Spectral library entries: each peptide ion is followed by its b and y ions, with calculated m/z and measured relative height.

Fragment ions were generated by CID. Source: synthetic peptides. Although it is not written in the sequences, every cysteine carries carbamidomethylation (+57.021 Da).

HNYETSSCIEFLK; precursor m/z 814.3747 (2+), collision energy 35
  252.11:0.28 "b2"
  260.20:0.04 "y2"
  366.65:0.01 "b6²⁺"
  405.21:0.01 "y6²⁺"
  407.27:0.23 "y3"
  410.17:0.01 "b7²⁺"
  415.17:0.16 "b3"
  490.18:0.01 "b8²⁺"
  492.25:0.02 "y8²⁺"
  536.31:0.17 "y4"
  544.22:0.23 "b4"
  546.72:0.03 "b9²⁺"
  607.29:0.01 "y10²⁺"
  611.25:0.14 "b10²⁺"
  645.26:0.07 "b5"
  649.39:0.04 "y5"
  684.78:0.19 "b11²⁺"
  732.29:0.09 "b6"
  741.32:0.04 "b12²⁺"
  745.85:0.09 "y12²⁺"
  809.42:0.02 "y6"
  819.33:0.01 "b7"
  896.45:0.23 "y7"
  979.36:0.08 "b8"
  983.49:0.31 "y8"
  1084.53:0.60 "y9"
  1092.44:0.14 "b9"
  1213.58:0.56 "y10"
  1221.48:0.31 "b10"
  1368.55:0.23 "b11"
  1376.64:1.00 "y11"
  1481.64:0.17 "b12"
  1490.68:0.35 "y12"

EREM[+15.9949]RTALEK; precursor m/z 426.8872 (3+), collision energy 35
  147.11:0.14 "y1"
  195.12:0.01 "y3²⁺"
  276.16:0.02 "y2"
  281.17:0.01 "y5²⁺"
  286.15:0.02 "b2"
  359.22:0.06 "y6²⁺"
  359.67:0.06 "b5²⁺"
  389.24:0.03 "y3"
  410.19:0.09 "b6²⁺"
  415.19:0.64 "b3"
  432.73:0.08 "y7²⁺"
  445.71:0.11 "b7²⁺"
  460.28:0.03 "y4"
  497.26:0.03 "y8²⁺"
  502.25:0.33 "b8²⁺"
  561.32:0.05 "y5"
  562.23:0.02 "b4"
  566.77:1.00 "b9²⁺"
  717.43:0.01 "y6"
  718.33:0.03 "b5"
  1003.50:0.01 "b8"

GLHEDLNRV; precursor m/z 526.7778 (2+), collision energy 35
  171.11:0.01 "b2"
  219.11:0.01 "b4²⁺"
  251.16:0.01 "y4²⁺"
  274.19:0.01 "y2"
  308.17:0.10 "b3"
  333.17:0.01 "b6²⁺"
  373.20:0.01 "y6²⁺"
  388.23:0.05 "y3"
  390.19:0.01 "b7²⁺"
  437.21:0.08 "b4"
  441.73:1.00 "y7²⁺"
  468.24:0.23 "b8²⁺"
  498.27:0.03 "y8²⁺"
  501.31:0.10 "y4"
  552.24:0.06 "b5"
  616.34:0.15 "y5"
  665.33:0.03 "b6"
  745.38:0.28 "y6"
  779.37:0.01 "b7"
  882.44:0.03 "y7"
  935.47:0.01 "b8"

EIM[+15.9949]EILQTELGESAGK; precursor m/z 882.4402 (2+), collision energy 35
  275.17:0.01 "y3"
  362.20:0.03 "y4"
  390.17:0.03 "b3"
  446.22:0.02 "y9²⁺"
  491.25:0.03 "y5"
  510.25:0.02 "y10²⁺"
  519.21:0.03 "b4"
  548.27:0.07 "y6"
  623.34:0.04 "y12²⁺"
  632.30:0.06 "b5"
  661.35:0.24 "y7"
  745.38:0.07 "b6"
  761.38:0.11 "y14²⁺"
  790.39:0.15 "y8"
  817.92:0.13 "y15²⁺"
  873.44:1.00 "b7"
  891.44:0.06 "y9"
  974.49:0.04 "b8"
  1019.50:0.09 "y10"
  1103.53:0.20 "b9"
  1132.58:0.14 "y11"
  1216.61:0.03 "b10"
  1245.67:0.02 "y12"
  1273.63:0.03 "b11"
  1374.71:0.03 "y13"
  1402.68:0.03 "b12"
  1489.71:0.03 "b13"
  1521.75:0.11 "y14"
  1560.75:0.01 "b14"
  1617.77:0.03 "b15"
  1634.83:0.01 "y15"

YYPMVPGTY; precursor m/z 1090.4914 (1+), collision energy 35
  327.13:0.01 "b2"
  340.15:0.01 "y3"
  424.19:0.02 "b3"
  437.20:0.68 "y4"
  536.27:0.08 "y5"
  555.23:0.08 "b4"
  654.30:1.00 "b5"
  667.31:0.01 "y6"
  751.35:0.03 "b6"
  764.36:0.65 "y7"
  808.37:0.03 "b7"
  909.42:0.22 "b8"
  927.43:0.01 "y8"

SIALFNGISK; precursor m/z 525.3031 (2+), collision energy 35
  201.12:0.21 "b2"
  234.14:0.04 "y2"
  272.16:0.22 "b3"
  333.18:0.01 "y6²⁺"
  347.23:0.01 "y3"
  385.24:0.18 "b4"
  389.73:0.05 "y7²⁺"
  404.25:0.07 "y4"
  425.25:0.11 "y8²⁺"
  481.79:0.04 "y9²⁺"
  518.29:0.15 "y5"
  532.31:0.02 "b5"
  646.36:0.04 "b6"
  665.36:0.53 "y6"
  703.38:0.01 "b7"
  778.45:0.25 "y7"
  816.46:0.04 "b8"
  849.48:1.00 "y8"
  903.49:0.03 "b9"
  962.57:0.01 "y9"

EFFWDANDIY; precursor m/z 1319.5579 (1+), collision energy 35
  410.19:0.01 "y3"
  424.19:0.02 "b3"
  524.24:0.01 "y4"
  595.27:0.01 "y5"
  610.27:0.03 "b4"
  710.30:0.03 "y6"
  725.29:0.03 "b5"
  796.33:0.09 "b6"
  896.38:0.09 "y7"
  910.37:0.05 "b7"
  1025.40:0.22 "b8"
  1043.45:0.05 "y8"
  1138.48:1.00 "b9"
  1190.52:0.01 "y9"

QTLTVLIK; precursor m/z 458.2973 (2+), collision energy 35
  147.11:0.13 "y1"
  230.11:0.05 "b2"
  236.68:0.01 "y4²⁺"
  260.20:0.14 "y2"
  287.20:0.01 "y5²⁺"
  343.74:0.10 "y6²⁺"
  373.28:1.00 "y3"
  394.27:0.01 "y7²⁺"
  444.25:0.01 "b4"
  472.35:0.41 "y4"
  543.31:0.01 "b5"
  573.40:0.38 "y5"
  656.40:0.01 "b6"
  686.48:0.20 "y6"
  769.48:0.02 "b7"
  787.53:0.01 "y7"

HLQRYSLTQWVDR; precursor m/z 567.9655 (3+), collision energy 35
  175.12:0.13 "y1"
  190.11:0.01 "b3²⁺"
  195.11:0.01 "y3²⁺"
  251.15:0.18 "b2"
  268.16:0.02 "b4²⁺"
  288.15:0.01 "y4²⁺"
  290.15:0.04 "y2"
  349.69:0.02 "b5²⁺"
  352.18:0.02 "y5²⁺"
  379.21:0.02 "b3"
  389.21:0.12 "y3"
  393.21:0.11 "b6²⁺"
  402.70:0.01 "y6²⁺"
  449.75:0.19 "b7²⁺"
  459.25:0.02 "y7²⁺"
  500.27:0.19 "b8²⁺"
  502.76:0.02 "y8²⁺"
  535.31:0.03 "b4"
  575.29:0.21 "y4"
  584.29:0.01 "y9²⁺"
  657.34:0.14 "b10²⁺"
  662.34:0.08 "y10²⁺"
  698.37:0.02 "b5"
  703.35:0.13 "y5"
  706.88:0.08 "b11²⁺"
  726.37:1.00 "y11²⁺"
  764.39:0.53 "b12²⁺"
  782.92:0.77 "y12²⁺"
  785.41:0.05 "b6"
  804.40:0.14 "y6"
  898.49:0.06 "b7"
  917.48:0.03 "y7"
  999.54:0.03 "b8"
  1004.52:0.02 "y8"
  1127.60:0.03 "b9"
  1167.58:0.01 "y9"
  1313.67:0.01 "b10"

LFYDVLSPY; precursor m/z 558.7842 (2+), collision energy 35
  182.08:0.04 "y1"
  261.16:0.01 "b2"
  279.13:0.20 "y2"
  366.17:0.65 "y3"
  424.22:0.01 "b3"
  479.25:0.08 "y4"
  539.25:0.03 "b4"
  578.32:0.02 "y5"
  638.32:0.10 "b5"
  693.35:0.02 "y6"
  751.40:1.00 "b6"
  838.43:0.16 "b7"
  856.41:0.01 "y7"
  935.49:0.06 "b8"

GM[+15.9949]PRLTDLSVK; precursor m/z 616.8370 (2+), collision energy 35
  205.06:0.01 "b2"
  246.18:0.08 "y2"
  281.17:0.01 "y5²⁺"
  286.15:0.01 "b5²⁺"
  302.12:0.01 "b3"
  333.21:0.07 "y3"
  388.23:0.01 "y7²⁺"
  394.19:0.01 "b7²⁺"
  446.30:0.97 "y4"
  450.73:0.01 "b8²⁺"
  458.22:0.02 "b4"
  466.28:0.01 "y8²⁺"
  494.25:0.05 "b9²⁺"
  514.81:0.10 "y9²⁺"
  543.78:0.02 "b10²⁺"
  561.32:0.03 "y5"
  571.30:0.05 "b5"
  588.33:0.03 "y10²⁺"
  662.37:0.01 "y6"
  672.35:0.02 "b6"
  775.46:0.03 "y7"
  787.38:1.00 "b7"
  900.46:0.09 "b8"
  931.56:0.01 "y8"
  987.49:0.17 "b9"
  1028.61:0.04 "y9"
  1086.56:0.33 "b10"

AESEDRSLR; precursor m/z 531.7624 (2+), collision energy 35
  175.12:0.12 "y1"
  201.09:0.26 "b2"
  266.17:0.64 "y4²⁺"
  288.12:0.05 "b3"
  288.20:0.05 "y2"
  323.69:0.18 "y5²⁺"
  375.24:0.26 "y3"
  417.16:0.11 "b4"
  431.72:1.00 "y7²⁺"
  496.24:0.12 "y8²⁺"
  532.19:0.02 "b5"
  646.36:0.02 "y5"
  688.29:0.16 "b6"
  862.44:0.29 "y7"
  888.41:0.38 "b8"
  991.48:0.02 "y8"

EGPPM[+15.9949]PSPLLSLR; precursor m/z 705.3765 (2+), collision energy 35
  284.12:0.01 "b3"
  288.20:0.02 "y2"
  375.24:0.15 "y3"
  381.18:0.01 "b4"
  393.25:0.01 "y7²⁺"
  488.32:0.05 "y4"
  515.29:0.02 "y9²⁺"
  528.21:0.09 "b5"
  563.82:0.02 "y10²⁺"
  601.40:0.01 "y5"
  612.34:0.95 "y11²⁺"
  625.27:0.01 "b6"
  640.86:0.02 "y12²⁺"
  698.46:0.11 "y6"
  712.30:0.01 "b7"
  785.49:0.02 "y7"
  809.35:0.01 "b8"
  882.54:1.00 "y8"
  922.43:0.01 "b9"
  1029.58:0.02 "y9"
  1035.52:0.03 "b10"
  1122.55:0.01 "b11"
  1126.63:0.07 "y10"
  1223.68:0.01 "y11"
  1235.63:0.01 "b12"
  1280.70:0.01 "y12"